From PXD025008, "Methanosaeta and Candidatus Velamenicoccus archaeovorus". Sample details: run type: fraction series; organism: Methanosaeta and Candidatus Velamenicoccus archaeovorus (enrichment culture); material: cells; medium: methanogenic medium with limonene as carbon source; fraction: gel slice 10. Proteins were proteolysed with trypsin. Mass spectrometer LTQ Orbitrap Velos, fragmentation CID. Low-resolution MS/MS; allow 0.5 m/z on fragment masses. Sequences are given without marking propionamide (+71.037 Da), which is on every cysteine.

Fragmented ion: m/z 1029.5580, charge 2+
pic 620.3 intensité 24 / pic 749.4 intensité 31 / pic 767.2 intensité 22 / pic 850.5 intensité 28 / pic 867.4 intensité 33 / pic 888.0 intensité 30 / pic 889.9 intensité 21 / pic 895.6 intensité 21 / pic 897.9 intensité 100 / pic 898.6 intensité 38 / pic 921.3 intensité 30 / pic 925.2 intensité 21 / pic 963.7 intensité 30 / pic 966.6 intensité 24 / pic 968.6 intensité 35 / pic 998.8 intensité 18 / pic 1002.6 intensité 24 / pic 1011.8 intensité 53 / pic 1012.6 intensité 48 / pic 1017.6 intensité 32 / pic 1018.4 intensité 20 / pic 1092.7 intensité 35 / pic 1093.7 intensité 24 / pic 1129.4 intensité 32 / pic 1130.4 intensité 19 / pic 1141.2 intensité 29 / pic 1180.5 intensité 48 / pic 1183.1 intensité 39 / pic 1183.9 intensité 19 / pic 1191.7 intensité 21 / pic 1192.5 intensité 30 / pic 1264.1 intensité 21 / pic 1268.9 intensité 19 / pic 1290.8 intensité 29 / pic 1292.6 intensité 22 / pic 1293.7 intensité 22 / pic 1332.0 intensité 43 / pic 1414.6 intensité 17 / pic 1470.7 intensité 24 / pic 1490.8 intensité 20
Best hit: VAANLVDAIVELTETGSSLR (prob. 0.90)
Theoretical neutral mass: 2057.1004 Da
Error: +0.5 ppm
Cleavages seen: 6 of 19
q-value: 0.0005
Measured neutral mass: 2057.101 Da
Residues whose order the peaks leave open: V1-V6, D7-I9, L12-T13, T15-R20
Ion assignments:
620.3 → y6
749.4 → y7
850.5 → y8 or b9-NH3
963.7 → y9
966.6 → b10
1092.7 → y10
1093.7 → y10 isotope
1191.7 → y11
1490.8 → y14